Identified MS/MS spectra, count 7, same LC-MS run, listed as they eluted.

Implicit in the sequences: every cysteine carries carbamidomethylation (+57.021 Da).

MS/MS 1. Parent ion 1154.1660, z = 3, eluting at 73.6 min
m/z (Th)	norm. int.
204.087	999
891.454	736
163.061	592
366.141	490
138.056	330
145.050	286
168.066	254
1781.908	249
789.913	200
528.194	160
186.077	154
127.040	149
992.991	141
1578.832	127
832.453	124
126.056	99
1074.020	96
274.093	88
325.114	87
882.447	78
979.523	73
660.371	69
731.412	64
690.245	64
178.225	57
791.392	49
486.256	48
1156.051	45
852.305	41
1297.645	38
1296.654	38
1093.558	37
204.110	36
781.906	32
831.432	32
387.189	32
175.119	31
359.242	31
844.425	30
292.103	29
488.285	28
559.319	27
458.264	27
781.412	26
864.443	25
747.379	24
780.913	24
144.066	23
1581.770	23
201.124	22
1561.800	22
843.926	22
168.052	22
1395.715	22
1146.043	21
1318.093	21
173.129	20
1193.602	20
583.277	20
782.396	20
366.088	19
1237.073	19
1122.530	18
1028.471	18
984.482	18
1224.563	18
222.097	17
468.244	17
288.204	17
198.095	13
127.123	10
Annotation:
m/z 138.056: oxonium HexNAc fragment
m/z 144.066: oxonium HexNAc fragment
m/z 168.066: oxonium HexNAc-2H2O
m/z 173.129: a2+
m/z 175.119: y1+
m/z 186.077: oxonium HexNAc-H2O
m/z 201.124: b2+
m/z 204.087: oxonium HexNAc
m/z 274.093: oxonium NeuAc-H2O
m/z 288.204: y2+
m/z 292.103: oxonium NeuAc
m/z 359.242: y3+
m/z 366.141: oxonium HexHexNAc
m/z 387.189: b4+
m/z 458.264: a5+
m/z 468.244: b5-H2O+
m/z 486.256: b5+
m/z 488.285: y4+
m/z 528.194: oxonium Hex2HexNAc
m/z 559.319: y5+
m/z 583.277: b6-NH3+
m/z 660.371: y6+
m/z 731.412: y7+
m/z 747.379: b7+
m/z 789.913: Y0++
m/z 832.453: y8+
m/z 891.454: Y1++
m/z 979.523: y9+
m/z 992.991: Y2++
m/z 1074.020: Y3++
m/z 1093.558: y10+
m/z 1578.832: Y0+
m/z 1781.908: Y1+
Best match: SLGEVNFTATAEALR plus an N-glycan near 1882 Da; its composition is open [90%]

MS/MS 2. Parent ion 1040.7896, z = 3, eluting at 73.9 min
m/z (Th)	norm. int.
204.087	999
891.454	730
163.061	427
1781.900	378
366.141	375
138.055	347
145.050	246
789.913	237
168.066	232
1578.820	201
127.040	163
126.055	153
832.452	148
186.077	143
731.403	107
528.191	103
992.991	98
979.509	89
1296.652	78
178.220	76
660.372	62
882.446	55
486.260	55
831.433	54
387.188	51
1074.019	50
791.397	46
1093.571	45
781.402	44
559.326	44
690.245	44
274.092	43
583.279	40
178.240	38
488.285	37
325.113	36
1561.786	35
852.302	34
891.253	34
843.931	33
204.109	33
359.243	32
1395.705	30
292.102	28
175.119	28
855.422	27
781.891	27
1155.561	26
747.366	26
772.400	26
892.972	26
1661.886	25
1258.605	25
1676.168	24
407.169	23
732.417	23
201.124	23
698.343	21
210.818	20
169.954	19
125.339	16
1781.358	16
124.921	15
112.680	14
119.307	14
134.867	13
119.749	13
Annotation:
m/z 138.055: oxonium HexNAc fragment
m/z 168.066: oxonium HexNAc-2H2O
m/z 175.119: y1+
m/z 186.077: oxonium HexNAc-H2O
m/z 201.124: b2+
m/z 204.087: oxonium HexNAc
m/z 359.243: y3+
m/z 366.141: oxonium HexHexNAc
m/z 387.188: b4+
m/z 486.260: b5+
m/z 488.285: y4+
m/z 528.191: oxonium Hex2HexNAc
m/z 559.326: y5+
m/z 583.279: b6-NH3+
m/z 660.372: y6+
m/z 731.403: y7+
m/z 747.366: b7+
m/z 789.913: Y0++
m/z 832.452: y8+
m/z 891.454: Y1++
m/z 979.509: y9+
m/z 992.991: Y2++
m/z 1074.019: Y3++
m/z 1093.571: y10+
m/z 1578.820: Y0+
m/z 1781.900: Y1+
Best match: SLGEVNFTATAEALR, glycosylated (about 1541 Da of glycan, composition uncertain), taking the precursor as the M+1 isotope peak [90%]

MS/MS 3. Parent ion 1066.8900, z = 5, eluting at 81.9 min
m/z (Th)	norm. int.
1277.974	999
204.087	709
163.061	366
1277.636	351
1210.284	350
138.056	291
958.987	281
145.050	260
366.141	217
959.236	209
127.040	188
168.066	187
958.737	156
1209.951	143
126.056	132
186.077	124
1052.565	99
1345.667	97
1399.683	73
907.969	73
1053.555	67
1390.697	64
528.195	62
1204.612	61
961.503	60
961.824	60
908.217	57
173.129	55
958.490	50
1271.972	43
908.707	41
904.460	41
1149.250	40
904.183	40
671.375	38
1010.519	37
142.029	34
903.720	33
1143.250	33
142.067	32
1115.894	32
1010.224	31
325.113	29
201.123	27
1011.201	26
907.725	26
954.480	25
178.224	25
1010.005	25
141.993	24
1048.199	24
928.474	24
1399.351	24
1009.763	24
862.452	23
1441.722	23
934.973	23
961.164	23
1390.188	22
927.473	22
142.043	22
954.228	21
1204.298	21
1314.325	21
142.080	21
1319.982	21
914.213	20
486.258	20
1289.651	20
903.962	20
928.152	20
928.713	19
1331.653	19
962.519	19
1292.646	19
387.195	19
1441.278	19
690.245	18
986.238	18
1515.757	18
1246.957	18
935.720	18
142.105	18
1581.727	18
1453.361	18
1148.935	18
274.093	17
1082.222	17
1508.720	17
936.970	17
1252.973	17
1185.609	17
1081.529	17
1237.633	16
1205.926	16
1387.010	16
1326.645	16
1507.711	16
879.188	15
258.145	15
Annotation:
m/z 138.056: oxonium HexNAc fragment
m/z 168.066: oxonium HexNAc-2H2O
m/z 173.129: a2+
m/z 186.077: oxonium HexNAc-H2O
m/z 201.123: b2+
m/z 204.087: oxonium HexNAc
m/z 258.145: b3+
m/z 366.141: oxonium HexHexNAc
m/z 387.195: b4+
m/z 486.258: b5+
m/z 528.195: oxonium Hex2HexNAc
m/z 671.375: y6+
m/z 862.452: y15++
m/z 907.725: Y0++++
m/z 907.969: Y0++++ iso1
m/z 908.217: Y0++++ iso2
m/z 927.473: y25+++
m/z 958.490: Y1++++
m/z 958.737: Y1++++ iso1
m/z 958.987: Y1++++ iso2
m/z 959.236: Y1++++ iso3
m/z 961.164: y26+++
m/z 961.503: y26+++ iso1
m/z 1048.199: y28+++
m/z 1052.565: y9+
m/z 1143.250: y31+++
m/z 1204.612: y21++
m/z 1209.951: Y0+++
m/z 1210.284: Y0+++ iso1
m/z 1277.636: Y1+++
m/z 1277.974: Y1+++ iso1
m/z 1390.697: y25++
m/z 1399.351: Y3+++
m/z 1399.683: Y3+++ iso1
m/z 1453.361: Y4+++
Best match: SLGEVN[Glycan:HexNAc2Hex8]FTATAEALRSQELCGNKVPHFPEIGQK [90%]
Elemental formula: C222H357N47O101S
Intensity explained: 67%

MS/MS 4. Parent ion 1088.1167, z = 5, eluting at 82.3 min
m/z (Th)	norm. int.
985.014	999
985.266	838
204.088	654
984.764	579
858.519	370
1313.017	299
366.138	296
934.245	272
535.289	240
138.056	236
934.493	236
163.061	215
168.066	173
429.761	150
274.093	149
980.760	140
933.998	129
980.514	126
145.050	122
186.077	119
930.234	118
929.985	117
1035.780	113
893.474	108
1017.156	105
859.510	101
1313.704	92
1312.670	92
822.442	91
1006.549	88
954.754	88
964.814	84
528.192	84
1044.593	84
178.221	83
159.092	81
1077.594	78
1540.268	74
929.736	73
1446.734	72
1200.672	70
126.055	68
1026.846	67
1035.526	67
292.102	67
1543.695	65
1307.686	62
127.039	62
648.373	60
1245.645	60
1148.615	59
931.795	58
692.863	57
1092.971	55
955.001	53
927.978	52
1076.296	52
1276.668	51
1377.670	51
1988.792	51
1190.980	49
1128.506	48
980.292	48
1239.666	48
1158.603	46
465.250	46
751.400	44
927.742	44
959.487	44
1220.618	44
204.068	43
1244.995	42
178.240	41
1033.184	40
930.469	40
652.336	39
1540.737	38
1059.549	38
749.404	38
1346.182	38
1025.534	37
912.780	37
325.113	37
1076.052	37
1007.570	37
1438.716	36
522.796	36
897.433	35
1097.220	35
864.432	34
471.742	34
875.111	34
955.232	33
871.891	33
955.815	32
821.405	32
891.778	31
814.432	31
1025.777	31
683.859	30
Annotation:
m/z 138.056: oxonium HexNAc fragment
m/z 159.092: Imm-W
m/z 168.066: oxonium HexNAc-2H2O
m/z 186.077: oxonium HexNAc-H2O
m/z 204.088: oxonium HexNAc
m/z 366.138: oxonium HexHexNAc
m/z 429.761: y8++
m/z 465.250: b4+
m/z 522.796: y9++
m/z 528.192: oxonium Hex2HexNAc
m/z 535.289: y5+
m/z 648.373: y6+
m/z 683.859: b12-H2O++
m/z 692.863: b12++
m/z 749.404: b13++
m/z 858.519: y8+
m/z 933.998: Y0++++
m/z 934.245: Y0++++ iso1
m/z 934.493: Y0++++ iso2
m/z 984.764: Y1++++
m/z 985.014: Y1++++ iso1
m/z 985.266: Y1++++ iso2
m/z 1035.526: Y2++++
m/z 1035.780: Y2++++ iso1
m/z 1044.593: y9+
m/z 1076.052: Y3++++
m/z 1076.296: Y3++++ iso1
m/z 1200.672: y11+
m/z 1244.995: Y0+++
m/z 1312.670: Y1+++
Best match: DIHVVHFHGQTLLENGTQQHQLGVWPLLPGSFK with an N-glycan of about 1703 Da, composition not settled, taking the precursor as the M+1 isotope peak [90%]

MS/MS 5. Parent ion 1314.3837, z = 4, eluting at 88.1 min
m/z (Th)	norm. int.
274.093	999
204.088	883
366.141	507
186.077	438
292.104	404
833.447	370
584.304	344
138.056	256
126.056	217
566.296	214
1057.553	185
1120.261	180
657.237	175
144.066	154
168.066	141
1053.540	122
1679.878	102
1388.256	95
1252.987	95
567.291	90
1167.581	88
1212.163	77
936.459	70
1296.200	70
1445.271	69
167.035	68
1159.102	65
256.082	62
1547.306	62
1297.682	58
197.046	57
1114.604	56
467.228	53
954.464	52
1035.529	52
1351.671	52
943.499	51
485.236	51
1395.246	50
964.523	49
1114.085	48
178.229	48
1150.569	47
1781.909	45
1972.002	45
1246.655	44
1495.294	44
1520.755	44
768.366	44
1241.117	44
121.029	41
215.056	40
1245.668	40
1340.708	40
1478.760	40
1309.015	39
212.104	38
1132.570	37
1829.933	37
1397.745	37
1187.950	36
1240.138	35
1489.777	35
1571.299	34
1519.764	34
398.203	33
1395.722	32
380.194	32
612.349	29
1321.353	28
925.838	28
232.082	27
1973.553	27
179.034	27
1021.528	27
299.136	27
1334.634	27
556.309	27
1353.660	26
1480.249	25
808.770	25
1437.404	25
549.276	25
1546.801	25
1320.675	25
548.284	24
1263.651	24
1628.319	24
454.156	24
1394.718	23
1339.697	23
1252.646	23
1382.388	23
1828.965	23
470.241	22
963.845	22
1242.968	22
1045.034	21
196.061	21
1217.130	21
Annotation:
m/z 138.056: oxonium HexNAc fragment
m/z 144.066: oxonium HexNAc fragment
m/z 168.066: oxonium HexNAc-2H2O
m/z 186.077: oxonium HexNAc-H2O
m/z 204.088: oxonium HexNAc
m/z 212.104: internal-PN
m/z 274.093: oxonium NeuAc-H2O
m/z 292.104: oxonium NeuAc
m/z 299.136: internal-SPN
m/z 366.141: oxonium HexHexNAc
m/z 380.194: b4-H2O+
m/z 398.203: b4+
m/z 467.228: b5-H2O+
m/z 470.241: internal-VPSW
m/z 485.236: b5+
m/z 556.309: a6+
m/z 566.296: b6-H2O+
m/z 584.304: b6+
m/z 657.237: oxonium HexHexNAcNeuAc
m/z 833.447: y7+
m/z 925.838: y27+++
m/z 936.459: b9-H2O+
m/z 943.499: y18++
m/z 954.464: b9+
m/z 963.845: y28+++
m/z 1021.528: y9+
m/z 1035.529: b10-H2O+
m/z 1053.540: b10+
m/z 1057.553: y20++
m/z 1114.085: y21++
m/z 1120.261: y32+++
m/z 1132.570: y10-H2O+
m/z 1150.569: y10+
m/z 1167.581: b11+
m/z 1212.163: y23++
m/z 1252.646: y36+++
m/z 1252.987: y36+++ iso1
m/z 1263.651: y11+
m/z 1296.200: y25++
m/z 1334.634: b13-NH3+
m/z 1339.697: y26++
m/z 1351.671: b13+
m/z 1382.388: Y1+++
m/z 1388.256: y27++
m/z 1445.271: y28++
m/z 1519.764: b15+
m/z 1520.755: b15+ iso1
m/z 1679.878: y32++
m/z 1828.965: b18+
m/z 1829.933: y35++
Best match: VSPNSVPSWVNPSPAPVLPMPAVGAQVLESTPPPHVMR with O-linked sugar of composition HexNAc2Hex2NeuAc2 (+1312.455 Da); the site is not settled [90%]

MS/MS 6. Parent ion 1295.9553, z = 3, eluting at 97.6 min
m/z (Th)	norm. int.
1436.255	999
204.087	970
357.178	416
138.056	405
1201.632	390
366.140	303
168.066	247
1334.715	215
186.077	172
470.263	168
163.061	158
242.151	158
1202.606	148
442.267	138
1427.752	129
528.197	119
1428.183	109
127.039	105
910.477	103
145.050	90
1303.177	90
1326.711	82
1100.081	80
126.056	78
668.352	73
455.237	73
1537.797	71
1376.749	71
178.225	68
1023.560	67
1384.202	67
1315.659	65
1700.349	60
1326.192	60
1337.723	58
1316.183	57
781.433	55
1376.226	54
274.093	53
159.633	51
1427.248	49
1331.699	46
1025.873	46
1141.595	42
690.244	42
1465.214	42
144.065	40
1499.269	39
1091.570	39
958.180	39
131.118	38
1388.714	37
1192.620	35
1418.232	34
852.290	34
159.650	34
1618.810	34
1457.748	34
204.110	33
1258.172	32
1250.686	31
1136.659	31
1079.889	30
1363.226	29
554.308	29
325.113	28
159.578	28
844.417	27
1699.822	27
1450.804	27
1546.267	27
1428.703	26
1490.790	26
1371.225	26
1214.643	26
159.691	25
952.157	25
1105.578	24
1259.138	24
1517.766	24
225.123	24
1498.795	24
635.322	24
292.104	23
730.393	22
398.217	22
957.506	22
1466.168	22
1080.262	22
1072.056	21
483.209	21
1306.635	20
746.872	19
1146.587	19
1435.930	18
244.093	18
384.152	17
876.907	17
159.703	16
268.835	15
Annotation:
m/z 138.056: oxonium HexNAc fragment
m/z 144.065: oxonium HexNAc fragment
m/z 168.066: oxonium HexNAc-2H2O
m/z 186.077: oxonium HexNAc-H2O
m/z 204.087: oxonium HexNAc
m/z 225.123: b2-NH3+
m/z 242.151: b2+
m/z 244.093: internal-QD
m/z 357.178: b3+
m/z 366.140: oxonium HexHexNAc
m/z 398.217: y3+
m/z 442.267: a4+
m/z 455.237: y4+
m/z 470.263: b4+
m/z 528.197: oxonium Hex2HexNAc
m/z 554.308: y5+
m/z 635.322: internal-PYNIF
m/z 668.352: y6+
m/z 781.433: y7+
m/z 844.417: b7+
m/z 910.477: y8+
m/z 957.506: b8+
m/z 1023.560: y9+
m/z 1091.570: y19-NH3++
m/z 1100.081: y19++
m/z 1250.686: y11+
m/z 1331.699: b11+
m/z 1334.715: Y0++
m/z 1337.723: y12+
m/z 1436.255: Y1++
m/z 1450.804: y13+
m/z 1537.797: Y2++
m/z 1618.810: Y3++
Best match: LQDIPYNIFNLSNLIELNVGHNK carrying about 1216 Da of N-glycan of unsettled composition, taking the precursor as the M+1 isotope peak [90%]

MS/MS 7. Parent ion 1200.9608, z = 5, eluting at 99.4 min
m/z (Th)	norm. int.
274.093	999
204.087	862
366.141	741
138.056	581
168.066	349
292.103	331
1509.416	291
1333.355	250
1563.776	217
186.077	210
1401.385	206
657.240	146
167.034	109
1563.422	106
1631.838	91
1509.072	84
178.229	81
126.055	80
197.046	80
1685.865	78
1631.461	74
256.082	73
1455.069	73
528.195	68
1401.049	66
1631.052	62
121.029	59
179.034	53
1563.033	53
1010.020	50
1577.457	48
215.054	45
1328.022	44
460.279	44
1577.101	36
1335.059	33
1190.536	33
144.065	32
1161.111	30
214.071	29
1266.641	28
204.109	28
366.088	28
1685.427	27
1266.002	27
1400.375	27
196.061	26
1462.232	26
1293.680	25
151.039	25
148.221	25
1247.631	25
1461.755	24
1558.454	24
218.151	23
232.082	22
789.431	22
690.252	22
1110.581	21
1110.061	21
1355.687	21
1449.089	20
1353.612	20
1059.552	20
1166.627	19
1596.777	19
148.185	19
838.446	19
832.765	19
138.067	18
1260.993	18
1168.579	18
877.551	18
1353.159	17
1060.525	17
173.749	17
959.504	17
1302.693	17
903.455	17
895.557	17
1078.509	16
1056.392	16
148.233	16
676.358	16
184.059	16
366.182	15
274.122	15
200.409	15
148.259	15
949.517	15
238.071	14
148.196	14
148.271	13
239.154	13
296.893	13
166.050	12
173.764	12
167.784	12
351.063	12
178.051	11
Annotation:
m/z 138.056: oxonium HexNAc fragment
m/z 144.065: oxonium HexNAc fragment
m/z 168.066: oxonium HexNAc-2H2O
m/z 186.077: oxonium HexNAc-H2O
m/z 204.087: oxonium HexNAc
m/z 218.151: y2+
m/z 274.093: oxonium NeuAc-H2O
m/z 292.103: oxonium NeuAc
m/z 366.141: oxonium HexHexNAc
m/z 460.279: y4+
m/z 528.195: oxonium Hex2HexNAc
m/z 657.240: oxonium HexHexNAcNeuAc
m/z 676.358: y6+
m/z 789.431: y7+
m/z 949.517: b8+
m/z 959.504: y17++
m/z 1010.020: y18++
m/z 1059.552: y19++
m/z 1110.061: y20++
m/z 1166.627: y21++
m/z 1293.680: b11+
m/z 1333.355: Y1+++
m/z 1401.049: Y2+++
m/z 1401.385: Y2+++ iso1
m/z 1455.069: Y3+++
m/z 1509.072: Y4+++
m/z 1509.416: Y4+++ iso1
Best match: VCVLLNHLN[Glycan:HexNAc4Hex5NeuAc2]ETVALTVTLESETEGRNLLTDLEAK as its M+1 isotope [90%]
Elemental formula: C247H412N50O118S
Intensity explained: 69%

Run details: Proteolysis: trypsin. Instrument = Orbitrap Fusion Lumos; fragmentation = HCD.